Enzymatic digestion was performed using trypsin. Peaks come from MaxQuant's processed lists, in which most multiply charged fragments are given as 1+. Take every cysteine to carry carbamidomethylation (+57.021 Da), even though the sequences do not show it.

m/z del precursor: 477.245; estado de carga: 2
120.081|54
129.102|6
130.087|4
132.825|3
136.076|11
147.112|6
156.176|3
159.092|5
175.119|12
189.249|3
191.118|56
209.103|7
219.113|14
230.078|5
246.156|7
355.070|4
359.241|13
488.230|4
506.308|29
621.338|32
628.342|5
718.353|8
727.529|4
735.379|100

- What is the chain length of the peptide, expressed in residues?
  8 amino acid residues.

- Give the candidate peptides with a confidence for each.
  AFNDFIAR
Conf.: 99%

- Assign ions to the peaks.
    175.12 y_1
  246.16 y_2
  359.24 y_3
  506.31 y_4
  621.34 y_5
  735.38 y_6
  219.11 b_2
  718.35 y_6-NH3
  191.12 a_2
  230.08 internal ND
  120.08 Imm-F

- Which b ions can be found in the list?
  b2.